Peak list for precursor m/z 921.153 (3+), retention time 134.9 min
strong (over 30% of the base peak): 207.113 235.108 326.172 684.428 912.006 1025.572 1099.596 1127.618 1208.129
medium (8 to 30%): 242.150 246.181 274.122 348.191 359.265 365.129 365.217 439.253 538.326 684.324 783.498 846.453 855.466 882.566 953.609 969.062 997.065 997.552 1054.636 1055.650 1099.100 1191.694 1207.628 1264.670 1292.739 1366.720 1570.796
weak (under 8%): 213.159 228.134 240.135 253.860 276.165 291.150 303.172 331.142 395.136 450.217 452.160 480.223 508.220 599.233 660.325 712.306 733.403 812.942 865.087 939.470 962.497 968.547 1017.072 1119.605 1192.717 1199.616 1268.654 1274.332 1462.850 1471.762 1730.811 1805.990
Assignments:
  207.11 a_2
  213.16 internal-LV
  228.13 internal-GGI
  235.11 b_2
  246.18 y_2
  274.12 internal-LC(cam)
  326.17 internal-PLD
  331.14 internal-LC(cam)G
  348.19 b_3
  359.27 y_3
  365.13 internal-C(cam)GF
  439.25 internal-PLDL
  508.22 b_4
  538.33 internal-PLDLV
  684.43 y_6
  712.31 b_6
  783.50 y_7
  846.45 y_16-H2O++
  855.47 y_16++
  882.57 y_8
  912.01 y_17++
  953.61 y_9
  968.55 y_18++
  997.07 y_19++
  1017.07 y_20-NH3++
  1025.57 y_20++
  1054.64 y_10
  1099.10 y_21++
  1099.60 y_21++ isotope
  1127.62 y_22++
  1191.69 y_11
  1207.63 y_23++
  1208.13 y_23++ isotope
  1292.74 y_12
  1462.85 y_14
  1805.99 y_17-NH3
Candidate sequences:
  YALC(cam)GFGGILSC(cam)GLTHTAVVPLDLVK: 0.99
Modified residues: carbamidomethylation on C4 and carbamidomethylation on C12 | Monoisotopic mass: 2760.4343 Da | Explained intensity: 77% | Bond coverage: 19 of 25 | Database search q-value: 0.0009 | Protein match: Phosphate carrier protein, mitochondrial (NEMVEDRAFT_v1g194342, A7SWV8) | Protein positions: 55-80 | Species: Nematostella vectensis | Cleavage: one end was not made by the enzyme

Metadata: Sample from Nematostella vectensis. Digestion protease: trypsin. Instrument: Q Exactive; fragmentation: HCD.